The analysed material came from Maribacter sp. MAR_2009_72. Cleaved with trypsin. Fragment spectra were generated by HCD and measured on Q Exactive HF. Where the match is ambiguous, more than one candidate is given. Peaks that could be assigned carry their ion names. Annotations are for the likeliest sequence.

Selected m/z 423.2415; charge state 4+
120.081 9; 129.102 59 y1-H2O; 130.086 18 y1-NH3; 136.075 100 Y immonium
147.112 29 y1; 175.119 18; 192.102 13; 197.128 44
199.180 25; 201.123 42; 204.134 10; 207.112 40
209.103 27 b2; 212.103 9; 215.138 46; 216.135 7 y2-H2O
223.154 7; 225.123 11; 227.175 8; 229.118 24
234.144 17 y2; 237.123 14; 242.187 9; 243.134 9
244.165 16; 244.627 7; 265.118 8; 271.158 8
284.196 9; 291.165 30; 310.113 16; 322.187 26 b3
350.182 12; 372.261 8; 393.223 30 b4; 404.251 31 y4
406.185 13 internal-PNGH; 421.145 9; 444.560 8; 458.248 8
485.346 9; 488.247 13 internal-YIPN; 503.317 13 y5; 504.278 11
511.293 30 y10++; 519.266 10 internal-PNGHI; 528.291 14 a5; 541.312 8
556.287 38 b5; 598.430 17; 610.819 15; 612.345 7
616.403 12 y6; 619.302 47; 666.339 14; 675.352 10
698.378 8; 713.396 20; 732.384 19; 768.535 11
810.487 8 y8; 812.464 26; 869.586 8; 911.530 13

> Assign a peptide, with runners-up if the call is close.
AHIAYIPNGHIVGLSK
P(correct): 0.99

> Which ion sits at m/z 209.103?
The m/z 209.103 peak is b2, meaning the first 2 residues (AH), charge 1+.

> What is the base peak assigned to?
m/z 136.075: Y immonium, the immonium ion of tyrosine.

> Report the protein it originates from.
GTP cyclohydrolase 1 (folE, A0A1H4RNJ9, Maribacter dokdonensis), residues 99 to 114 (shared; other genes: 1).